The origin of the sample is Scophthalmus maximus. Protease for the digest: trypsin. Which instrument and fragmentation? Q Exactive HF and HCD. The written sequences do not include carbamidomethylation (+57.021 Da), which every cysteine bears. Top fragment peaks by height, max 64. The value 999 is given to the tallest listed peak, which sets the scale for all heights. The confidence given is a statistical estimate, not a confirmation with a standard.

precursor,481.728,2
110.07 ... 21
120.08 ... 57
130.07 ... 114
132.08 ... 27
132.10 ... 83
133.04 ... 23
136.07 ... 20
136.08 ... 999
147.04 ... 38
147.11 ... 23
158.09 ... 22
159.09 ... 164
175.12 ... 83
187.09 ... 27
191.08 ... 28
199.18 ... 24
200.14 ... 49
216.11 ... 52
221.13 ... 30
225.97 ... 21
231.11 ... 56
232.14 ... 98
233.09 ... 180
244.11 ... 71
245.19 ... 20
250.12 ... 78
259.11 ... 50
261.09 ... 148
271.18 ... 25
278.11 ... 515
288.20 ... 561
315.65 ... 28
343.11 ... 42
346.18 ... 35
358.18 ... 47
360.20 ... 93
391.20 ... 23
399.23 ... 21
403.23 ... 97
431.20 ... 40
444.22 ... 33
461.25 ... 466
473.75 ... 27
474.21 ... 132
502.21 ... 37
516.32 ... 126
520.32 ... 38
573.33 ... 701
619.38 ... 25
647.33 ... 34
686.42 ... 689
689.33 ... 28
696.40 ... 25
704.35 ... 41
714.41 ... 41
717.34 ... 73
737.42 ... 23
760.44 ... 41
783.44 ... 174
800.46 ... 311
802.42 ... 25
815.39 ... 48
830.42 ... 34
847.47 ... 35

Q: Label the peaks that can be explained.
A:
175.12 → y1 +R
232.14 → y2 +G
360.20 → y3 +Q
461.25 → y4 +T
647.33 → y5 +W
704.35 → y6 +G
259.11 → b2 +[-17.0265]-QF
502.21 → b4 +GW
158.09 → y1-NH3
444.22 → y4-NH3
315.65 → y5-NH3(2+)
231.11 → a2
474.21 → a4
120.08 → imm. F
159.09 → imm. W

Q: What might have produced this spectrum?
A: [-17.0265]-QFGWTQGR
Chance of being right: 0.99
Alternative assignments: nothing close
Probable second peptide in the scan: YNLGLDLR (2+), giving b2 278.11, y2 288.20, b3 391.20, y3 403.23, y4 516.32, y5 573.33, y6 686.42, y7 800.46